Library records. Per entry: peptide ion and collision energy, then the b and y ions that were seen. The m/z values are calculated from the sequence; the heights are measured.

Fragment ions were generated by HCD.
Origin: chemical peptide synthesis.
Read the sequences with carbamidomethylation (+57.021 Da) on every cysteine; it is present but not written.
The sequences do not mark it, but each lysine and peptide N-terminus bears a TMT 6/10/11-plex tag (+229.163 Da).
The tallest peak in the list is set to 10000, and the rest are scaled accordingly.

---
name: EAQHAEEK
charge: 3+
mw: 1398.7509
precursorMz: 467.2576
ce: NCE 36
peaks:
- [348.187, 3201, "b4^2"]
- [359.213, 600, "b1"]
- [376.276, 2900, "y1"]
- [383.706, 1300, "b5^2"]
- [421.732, 600, "y5^2"]
- [430.250, 2200, "b2"]
- [448.227, 700, "b6^2"]
- [505.318, 3101, "y2"]
- [558.308, 10000, "b3"]
- [634.361, 3999, "y3"]
- [695.367, 400, "b4"]
- [705.398, 3401, "y4"]
- [842.457, 200, "y5"]

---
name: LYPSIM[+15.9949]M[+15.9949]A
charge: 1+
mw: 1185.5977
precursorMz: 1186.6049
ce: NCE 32
peaks:
- [237.090, 500, "y2"]
- [343.254, 5898, "b1"]
- [384.126, 800, "y3"]
- [506.318, 10000, "b2"]
- [603.370, 500, "b3"]
- [681.295, 1200, "y6"]
- [690.402, 2800, "b4"]
- [803.486, 3301, "b5"]
- [844.358, 300, "y7"]
- [950.522, 500, "b6"]

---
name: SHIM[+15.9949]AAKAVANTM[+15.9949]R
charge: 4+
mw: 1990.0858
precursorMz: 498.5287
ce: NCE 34
peaks:
- [175.119, 600, "y1"]
- [227.634, 1300, "b2^2"]
- [284.176, 1801, "b3^2"]
- [317.202, 800, "b1"]
- [357.694, 2900, "b4^2"]
- [379.220, 200, "y8^3"]
- [393.212, 1100, "b5^2"]
- [405.242, 1700, "b7^3"]
- [428.731, 400, "b6^2"]
- [428.921, 2200, "b8^3"]
- [454.261, 10000, "b2"]
- [461.944, 1200, "b9^3"]
- [485.623, 900, "b10^3"]
- [513.285, 200, "y12^3"]
- [523.638, 300, "b11^3"]
- [537.245, 300, "y4"]
- [557.320, 100, "b12^3"]
- [567.345, 800, "b3"]
- [568.326, 1100, "y8^2"]
- [603.845, 900, "y9^2"]
- [607.360, 4199, "b7^2"]
- [608.282, 900, "y5"]
- [639.364, 2400, "y10^2"]
- [642.879, 100, "b8^2"]
- [692.413, 100, "b9^2"]
- [707.350, 300, "y6"]
- [712.881, 900, "y11^2"]
- [714.381, 700, "b4"]
- [778.388, 300, "y7"]

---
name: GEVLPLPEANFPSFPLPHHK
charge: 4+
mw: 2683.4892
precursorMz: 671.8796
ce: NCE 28
peaks:
- [374.227, 700, "y4^2"]
- [376.276, 300, "y1"]
- [416.234, 100, "b2"]
- [430.250, 600, "y9^3"]
- [479.295, 1200, "y6^2"]
- [513.335, 400, "y2"]
- [515.303, 900, "b3"]
- [552.829, 500, "y7^2"]
- [596.345, 600, "y8^2"]
- [616.332, 5098, "y14^3"]
- [628.387, 5698, "b4"]
- [644.872, 10000, "y9^2"]
- [686.377, 200, "y16^3"]
- [718.406, 1300, "y10^2"]
- [725.440, 300, "b5"]
- [747.446, 800, "y4"]
- [775.427, 1600, "y11^2"]
- [810.946, 1300, "y12^2"]
- [838.524, 6099, "b6"]
- [875.467, 400, "y13^2"]
- [923.994, 2700, "y14^2"]
- [957.583, 500, "y6"]
- [1064.619, 200, "b8"]
- [1135.656, 100, "b9"]
- [1249.699, 100, "b10"]
- [1288.736, 200, "y9"]

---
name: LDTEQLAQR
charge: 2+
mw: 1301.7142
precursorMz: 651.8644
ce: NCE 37
peaks:
- [175.119, 10000, "y1"]
- [303.178, 1200, "y2"]
- [343.254, 3401, "b1"]
- [374.215, 1400, "y3"]
- [458.281, 8501, "b2"]
- [487.299, 1100, "y4"]
- [559.329, 2200, "b3"]
- [615.357, 3701, "y5"]
- [688.371, 6099, "b4"]
- [744.400, 1000, "y6"]
- [816.430, 8999, "b5"]
- [845.448, 7500, "y7"]
- [929.514, 3501, "b6"]
- [960.474, 3501, "y8"]
- [1000.551, 2600, "b7"]
- [1128.610, 1500, "b8"]

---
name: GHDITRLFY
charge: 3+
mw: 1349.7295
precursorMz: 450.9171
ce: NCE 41
peaks:
- [182.081, 2100, "y1"]
- [212.629, 8198, "b2^2"]
- [270.142, 5000, "b3^2"]
- [287.192, 5601, "b1"]
- [326.684, 600, "b4^2"]
- [329.150, 900, "y2"]
- [377.208, 400, "b5^2"]
- [424.251, 5698, "b2"]
- [455.259, 2900, "b6^2"]
- [511.801, 300, "b7^2"]
- [539.278, 10000, "b3"]
- [598.335, 1100, "y4"]
- [652.362, 1300, "b4"]
- [699.382, 5000, "y5"]
- [753.409, 500, "b5"]
- [812.466, 1899, "y6"]
- [927.493, 1200, "y7"]

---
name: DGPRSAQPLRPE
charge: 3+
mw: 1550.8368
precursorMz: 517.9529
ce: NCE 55
peaks:
- [148.060, 600, "y1"]
- [245.113, 10000, "y2"]
- [328.190, 2800, "b4^2"]
- [345.197, 8301, "b1"]
- [371.706, 1400, "b5^2"]
- [401.214, 1100, "y3"]
- [402.219, 7598, "b2"]
- [407.224, 2200, "b6^2"]
- [471.254, 3000, "b7^2"]
- [499.271, 400, "b3"]
- [514.298, 600, "y4"]
- [519.780, 300, "b8^2"]
- [576.322, 100, "b9^2"]
- [604.331, 200, "y11^2"]
- [611.351, 2000, "y5"]
- [654.373, 100, "b10^2"]
- [739.410, 200, "y6"]
- [810.447, 400, "y7"]
- [813.442, 200, "b6"]
- [897.479, 600, "y8"]
- [941.500, 200, "b7"]

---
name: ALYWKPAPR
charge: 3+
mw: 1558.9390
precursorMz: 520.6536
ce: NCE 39
peaks:
- [175.119, 2500, "y1"]
- [272.172, 1300, "y2"]
- [301.207, 2700, "b1"]
- [399.263, 700, "y5^2"]
- [414.291, 2500, "b2"]
- [440.262, 4700, "y4"]
- [492.303, 1100, "y6^2"]
- [560.850, 10000, "b5^2"]
- [573.835, 1600, "y7^2"]
- [577.355, 2800, "b3"]
- [609.376, 400, "b6^2"]
- [630.377, 2700, "y8^2"]
- [644.895, 2600, "b7^2"]
- [763.434, 1100, "b4"]
- [797.519, 400, "y5"]
- [983.599, 800, "y6"]
- [1146.662, 400, "y7"]

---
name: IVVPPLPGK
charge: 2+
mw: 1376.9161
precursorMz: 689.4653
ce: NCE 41
peaks:
- [343.254, 6699, "b1"]
- [376.276, 1400, "y1"]
- [419.273, 800, "y6^2"]
- [433.297, 500, "y2"]
- [442.323, 8999, "b2"]
- [530.350, 10000, "y3"]
- [541.391, 3899, "b3"]
- [638.444, 100, "b4"]
- [643.434, 1100, "y4"]
- [740.487, 1700, "y5"]
- [837.540, 4600, "y6"]
- [936.608, 200, "y7"]

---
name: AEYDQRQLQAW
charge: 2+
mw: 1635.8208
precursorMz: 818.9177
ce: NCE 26
peaks:
- [205.097, 300, "y1"]
- [276.134, 300, "y2"]
- [301.207, 800, "b1"]
- [430.250, 1200, "b2"]
- [496.754, 600, "b6^2"]
- [560.783, 400, "b7^2"]
- [593.313, 600, "b3"]
- [617.325, 700, "b8^2"]
- [681.354, 3701, "b9^2"]
- [708.340, 10000, "b4"]
- [716.873, 4600, "b10^2"]
- [801.437, 300, "y6"]
- [836.399, 600, "b5"]
- [929.495, 9600, "y7"]
- [992.500, 400, "b6"]
- [1044.522, 400, "y8"]
- [1120.558, 200, "b7"]
- [1207.585, 1200, "y9"]
- [1233.642, 400, "b8"]
- [1336.628, 1100, "y10"]
- [1361.701, 300, "b9"]